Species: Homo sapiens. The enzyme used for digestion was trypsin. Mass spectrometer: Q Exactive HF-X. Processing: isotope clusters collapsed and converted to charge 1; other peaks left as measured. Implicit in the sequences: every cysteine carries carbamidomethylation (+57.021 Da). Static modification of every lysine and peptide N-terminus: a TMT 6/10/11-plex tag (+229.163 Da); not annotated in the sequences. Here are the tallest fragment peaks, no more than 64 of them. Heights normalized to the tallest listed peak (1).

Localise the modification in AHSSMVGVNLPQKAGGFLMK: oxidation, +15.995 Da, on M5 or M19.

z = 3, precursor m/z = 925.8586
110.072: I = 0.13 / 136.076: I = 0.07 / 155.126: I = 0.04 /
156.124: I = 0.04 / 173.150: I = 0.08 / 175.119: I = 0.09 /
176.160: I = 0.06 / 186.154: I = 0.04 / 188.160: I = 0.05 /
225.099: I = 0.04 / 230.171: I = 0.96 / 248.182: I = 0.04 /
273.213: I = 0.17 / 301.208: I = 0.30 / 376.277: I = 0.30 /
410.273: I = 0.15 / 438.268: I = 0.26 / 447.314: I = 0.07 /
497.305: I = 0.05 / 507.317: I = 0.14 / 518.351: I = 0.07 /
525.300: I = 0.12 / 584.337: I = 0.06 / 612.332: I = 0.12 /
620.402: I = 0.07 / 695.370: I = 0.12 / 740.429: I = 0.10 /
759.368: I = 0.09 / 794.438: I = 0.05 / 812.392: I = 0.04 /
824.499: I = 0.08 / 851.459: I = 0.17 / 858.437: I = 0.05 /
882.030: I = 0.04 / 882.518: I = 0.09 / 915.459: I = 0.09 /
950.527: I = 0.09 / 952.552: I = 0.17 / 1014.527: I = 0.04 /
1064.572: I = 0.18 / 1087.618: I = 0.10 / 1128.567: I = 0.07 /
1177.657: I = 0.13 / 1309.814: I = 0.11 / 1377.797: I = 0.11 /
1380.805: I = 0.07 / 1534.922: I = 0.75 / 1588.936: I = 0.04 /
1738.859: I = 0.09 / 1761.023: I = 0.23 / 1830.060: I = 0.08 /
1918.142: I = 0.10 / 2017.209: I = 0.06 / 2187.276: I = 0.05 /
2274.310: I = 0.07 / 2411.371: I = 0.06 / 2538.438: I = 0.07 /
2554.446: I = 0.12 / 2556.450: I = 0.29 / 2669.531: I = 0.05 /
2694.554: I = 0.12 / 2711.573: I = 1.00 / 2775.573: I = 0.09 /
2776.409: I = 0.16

The site is M5, and the peptide is written AHSSM[Oxidation]VGVNLPQKAGGFLMK. A modification at M5 accounts for y2 at 507.317, y7 at 952.552 and y10 at 1534.922, whereas one at M19 does not.

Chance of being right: 99%
Fragment matches: 230.171 (intact tag), 1534.922 (y10), 301.208 (b1), 376.277 (y1), 438.268 (b2), 1064.572 (b9-CH4SO), 851.459 (b7-CH4SO), 952.552 (y7), 273.213 (a1), 410.273 (a2), 507.317 (y2), 1177.657 (b10-CH4SO), 110.072 (Imm-H), 612.332 (b4), 525.300 (b3), 695.370 (b5-CH4SO), 1309.814 (y8), 1918.142 (y14), 915.459 (b7), 950.527 (b8-CH4SO), 2775.573 (prec), 759.368 (b5), 824.499 (y5), 2274.310 (y18-CH4SO), 620.402 (y3), 1128.567 (b9), 584.337 (a4), 2411.371 (y19-CH4SO), 2017.209 (y15), 497.305 (a3), 858.437 (b6), 794.438 (b6-CH4SO), 2187.276 (y17-CH4SO), 1014.527 (b8)